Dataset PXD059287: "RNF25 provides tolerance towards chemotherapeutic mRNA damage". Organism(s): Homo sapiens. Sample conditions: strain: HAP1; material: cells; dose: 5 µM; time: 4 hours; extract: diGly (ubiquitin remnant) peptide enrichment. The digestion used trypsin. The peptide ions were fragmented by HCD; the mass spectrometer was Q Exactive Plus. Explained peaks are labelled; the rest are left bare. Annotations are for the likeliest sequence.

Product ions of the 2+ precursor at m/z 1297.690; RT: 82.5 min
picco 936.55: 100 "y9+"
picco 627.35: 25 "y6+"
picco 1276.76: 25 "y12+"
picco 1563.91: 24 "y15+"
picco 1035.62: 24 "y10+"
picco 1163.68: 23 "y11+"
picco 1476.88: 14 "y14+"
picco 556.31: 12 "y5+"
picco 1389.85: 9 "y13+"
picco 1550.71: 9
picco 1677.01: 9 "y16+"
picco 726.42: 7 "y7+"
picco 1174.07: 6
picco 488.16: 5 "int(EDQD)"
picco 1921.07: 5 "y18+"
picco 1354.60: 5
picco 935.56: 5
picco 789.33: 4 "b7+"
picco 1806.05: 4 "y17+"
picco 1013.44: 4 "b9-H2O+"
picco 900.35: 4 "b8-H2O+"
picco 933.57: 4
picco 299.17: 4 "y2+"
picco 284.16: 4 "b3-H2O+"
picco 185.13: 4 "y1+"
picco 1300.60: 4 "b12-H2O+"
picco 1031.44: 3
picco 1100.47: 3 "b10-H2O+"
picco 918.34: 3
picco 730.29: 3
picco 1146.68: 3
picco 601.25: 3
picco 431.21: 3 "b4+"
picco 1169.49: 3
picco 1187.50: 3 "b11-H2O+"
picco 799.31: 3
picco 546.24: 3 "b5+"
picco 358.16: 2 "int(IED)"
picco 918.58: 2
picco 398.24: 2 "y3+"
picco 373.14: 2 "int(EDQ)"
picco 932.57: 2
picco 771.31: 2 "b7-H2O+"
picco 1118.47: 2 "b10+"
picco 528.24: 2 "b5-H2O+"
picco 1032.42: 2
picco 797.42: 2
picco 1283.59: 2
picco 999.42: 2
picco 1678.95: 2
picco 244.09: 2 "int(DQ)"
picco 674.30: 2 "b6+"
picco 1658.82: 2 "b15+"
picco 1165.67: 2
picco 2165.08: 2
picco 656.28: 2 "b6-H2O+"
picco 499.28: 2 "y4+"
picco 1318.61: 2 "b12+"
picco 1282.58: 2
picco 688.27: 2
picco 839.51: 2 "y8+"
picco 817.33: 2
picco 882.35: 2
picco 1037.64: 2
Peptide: TSIEDQDELSSLLQVPLVAGTVNR[Label:13C(6)15N(4)], high, 99%
PTMs: a heavy SILAC label on R24
Formula: C104[13C]6H186N26[15N]4O41
Bonds covered: 20 of 23
Source protein: Eukaryotic translation initiation factor 6 (EIF6, P56537)
Position in protein: 165-188
Species: Homo sapiens
Neutral mass: 2593.365 Da
Order taken from the database: T1-E4